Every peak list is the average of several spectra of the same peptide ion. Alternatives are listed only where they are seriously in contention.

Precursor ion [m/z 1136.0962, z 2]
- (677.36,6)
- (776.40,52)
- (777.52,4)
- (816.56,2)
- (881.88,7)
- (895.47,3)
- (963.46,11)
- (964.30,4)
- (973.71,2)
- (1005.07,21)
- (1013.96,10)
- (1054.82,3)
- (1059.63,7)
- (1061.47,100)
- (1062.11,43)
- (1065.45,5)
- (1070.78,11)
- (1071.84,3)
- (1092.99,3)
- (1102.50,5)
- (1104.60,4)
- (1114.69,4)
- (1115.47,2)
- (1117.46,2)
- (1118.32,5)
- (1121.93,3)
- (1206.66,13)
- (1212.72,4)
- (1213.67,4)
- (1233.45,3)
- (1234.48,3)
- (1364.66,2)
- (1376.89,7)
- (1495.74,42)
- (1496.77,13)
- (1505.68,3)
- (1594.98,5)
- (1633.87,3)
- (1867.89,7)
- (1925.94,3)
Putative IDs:
1. (+304.21)-VSGEVPWFGIEQEYTLL - confident
Modifications: an iTRAQ 8-plex tag on the N-terminus; Calculated monoisotopic mass: 2270.1778 Da; Protein: Glutamine synthetase, chloroplastic/mitochondrial (GLN2, Q43127); Position in protein: 177-193; Residues whose order the peaks leave open: S2-E4, P6-W7, G9-I10, E13-Y14, T15-L17
Assignments:
b4+ 677.36
b5+ 776.40
b5+ iso1 777.52
y7+ 895.47
b7+ 1059.63
y9+ 1065.45
b8+ 1206.66
y10+ 1212.72
y10+ iso1 1213.67
b10+ 1376.89
y12+ 1495.74
y12+ iso1 1496.77
b11+ 1505.68
y13+ 1594.98
b12+ 1633.87
y16+ 1867.89
b14+ 1925.94

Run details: Organism of origin: Arabidopsis thaliana. The experiment used CID for fragmentation. MS2 resolution: low (0.5 m/z tolerance).